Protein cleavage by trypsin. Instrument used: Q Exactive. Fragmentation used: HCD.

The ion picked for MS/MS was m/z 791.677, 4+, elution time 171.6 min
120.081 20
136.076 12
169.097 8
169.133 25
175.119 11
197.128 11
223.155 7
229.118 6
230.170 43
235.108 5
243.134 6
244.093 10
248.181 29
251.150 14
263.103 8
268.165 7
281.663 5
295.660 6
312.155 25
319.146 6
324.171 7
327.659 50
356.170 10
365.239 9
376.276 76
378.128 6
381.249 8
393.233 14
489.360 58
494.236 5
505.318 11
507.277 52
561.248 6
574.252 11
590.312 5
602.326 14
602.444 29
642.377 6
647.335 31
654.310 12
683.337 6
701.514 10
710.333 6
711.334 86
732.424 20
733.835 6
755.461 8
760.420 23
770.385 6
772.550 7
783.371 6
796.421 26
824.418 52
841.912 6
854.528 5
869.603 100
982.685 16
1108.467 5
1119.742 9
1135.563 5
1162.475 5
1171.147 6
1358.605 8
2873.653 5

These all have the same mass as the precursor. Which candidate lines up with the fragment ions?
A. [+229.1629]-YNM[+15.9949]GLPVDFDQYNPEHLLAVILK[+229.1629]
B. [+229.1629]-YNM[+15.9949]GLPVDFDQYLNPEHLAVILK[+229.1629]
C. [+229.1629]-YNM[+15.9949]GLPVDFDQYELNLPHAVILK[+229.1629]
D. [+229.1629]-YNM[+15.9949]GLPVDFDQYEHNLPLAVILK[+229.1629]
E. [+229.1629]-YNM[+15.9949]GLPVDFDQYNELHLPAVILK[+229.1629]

E, i.e. [+229.1629]-YNM[+15.9949]GLPVDFDQYNELHLPAVILK[+229.1629]. How many b and y ions does each candidate match? 11 for A, 11 for B, 12 for C, 12 for D and 14 for E.

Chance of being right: 99%
Fragment ions:
120.081 imm. F
136.076 imm. Y
169.097 int. PA
169.133 int. PV-CO
197.128 int. PV
223.155 int. LH-CO
230.170 whole tag
235.108 int. DF-CO
243.134 int. EL
244.093 int. DQ
251.150 int. LH
263.103 int. DF
268.165 int. GLP
312.155 int. PVD
365.239 a1+
376.276 y1+
378.128 int. DFD
381.249 int. LPAV
393.233 b1+
489.360 y2+
494.236 int. NELH
507.277 b2+
574.252 int. PVDFD
590.312 b3-CH4SO+
602.444 y3+
647.335 b4-CH4SO+
654.310 b3+
683.337 a4+
701.514 y4+
711.334 b4+
760.420 b5-CH4SO+
772.550 y5+
796.421 a5+
824.418 b5+
869.603 y6+
982.685 y7+
1119.742 y8+
1135.563 b8+